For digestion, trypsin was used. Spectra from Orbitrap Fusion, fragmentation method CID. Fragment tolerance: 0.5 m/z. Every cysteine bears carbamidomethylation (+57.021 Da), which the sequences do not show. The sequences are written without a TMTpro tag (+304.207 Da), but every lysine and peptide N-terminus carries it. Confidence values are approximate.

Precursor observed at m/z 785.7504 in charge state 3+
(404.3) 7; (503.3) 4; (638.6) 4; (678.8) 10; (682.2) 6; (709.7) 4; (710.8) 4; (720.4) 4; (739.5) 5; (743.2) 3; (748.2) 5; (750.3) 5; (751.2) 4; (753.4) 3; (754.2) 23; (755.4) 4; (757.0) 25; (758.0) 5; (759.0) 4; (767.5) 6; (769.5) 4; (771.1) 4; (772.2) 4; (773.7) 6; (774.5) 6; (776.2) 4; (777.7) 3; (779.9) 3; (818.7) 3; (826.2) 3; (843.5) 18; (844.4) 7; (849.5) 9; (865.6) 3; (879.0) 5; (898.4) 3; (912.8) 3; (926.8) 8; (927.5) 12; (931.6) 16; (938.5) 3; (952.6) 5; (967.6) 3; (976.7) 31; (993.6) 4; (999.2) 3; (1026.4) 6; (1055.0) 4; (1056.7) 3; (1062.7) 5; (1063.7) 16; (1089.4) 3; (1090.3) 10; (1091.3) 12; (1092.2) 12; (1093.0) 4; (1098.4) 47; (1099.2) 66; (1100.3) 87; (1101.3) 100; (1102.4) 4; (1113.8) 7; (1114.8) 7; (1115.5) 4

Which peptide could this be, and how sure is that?
VVGCEGSSKPFFYNR (99%)

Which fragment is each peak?
404.3  b1+
503.3  b2+
638.6  y7++
720.4  b4+
754.2  y10++
757.0  b9++
843.5  y6+
844.4  y6+ M+1
849.5  b5+
976.7  y14++
993.6  b7+
1091.3  b14++

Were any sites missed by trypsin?
There are none.